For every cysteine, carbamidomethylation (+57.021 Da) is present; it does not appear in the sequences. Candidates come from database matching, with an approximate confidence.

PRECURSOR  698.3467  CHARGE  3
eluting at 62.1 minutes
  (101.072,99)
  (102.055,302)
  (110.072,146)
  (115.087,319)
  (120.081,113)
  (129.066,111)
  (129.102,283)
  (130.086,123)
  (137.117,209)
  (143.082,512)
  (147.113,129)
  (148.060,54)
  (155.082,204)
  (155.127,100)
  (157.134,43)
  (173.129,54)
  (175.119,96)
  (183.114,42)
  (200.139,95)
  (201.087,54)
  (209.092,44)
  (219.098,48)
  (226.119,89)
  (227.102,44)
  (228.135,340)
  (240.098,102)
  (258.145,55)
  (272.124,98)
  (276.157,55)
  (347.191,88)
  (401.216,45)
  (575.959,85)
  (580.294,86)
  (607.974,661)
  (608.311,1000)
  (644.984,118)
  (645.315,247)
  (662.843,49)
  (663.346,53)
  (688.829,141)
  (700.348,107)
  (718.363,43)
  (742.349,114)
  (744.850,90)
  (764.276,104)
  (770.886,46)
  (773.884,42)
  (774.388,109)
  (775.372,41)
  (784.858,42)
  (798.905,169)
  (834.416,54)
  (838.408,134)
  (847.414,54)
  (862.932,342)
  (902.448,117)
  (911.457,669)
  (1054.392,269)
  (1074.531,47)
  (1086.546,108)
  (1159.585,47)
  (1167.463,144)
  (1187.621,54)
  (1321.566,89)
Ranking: {"AAEPGAGSQHLEVRDEVAEK": "99%"}
Mods: none
Molecular formula: C87H141N27O33
Monoisotopic mass: 2092.0185 Da
Precursor mass error: -0.1 ppm
Explained intensity: 58%
Taxon: Homo sapiens
Measured neutral mass: 2092.018 Da
Order taken from the database: G7-Q9, E12-V17
Peak assignments: 101.072 [immonium Q], 102.055 [immonium E], 110.072 [immonium H], 115.087 [a2], 129.102 [y1-18], 130.086 [y1-17], 143.082 [b2], 147.113 [y1], 226.119 [int. PGA], 258.145 [y2-18], 272.124 [b3], 276.157 [y2], 347.191 [y3], 607.974 [y17^3], 608.311 [y17^3 iso1], 662.843 [y11^2], 663.346 [y11^2 iso1], 718.363 [y12-17^2], 798.905 [y14^2], 834.416 [y15^2], 862.932 [y16^2], 902.448 [y17-18^2], 911.457 [y17^2], 1074.531 [y9], 1187.621 [y10]

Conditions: Biological source: Homo sapiens. The sample: material: cultured cells; method: SILAC triplex (light, medium, heavy), Q Exactive HCD DDA; mixed cell types: embryonic stem cells, embryonic stem cell-derived MSC, bone marrow-derived MSC; extract: chromatin-bound protein fraction; fraction: 2. Fragmented by HCD.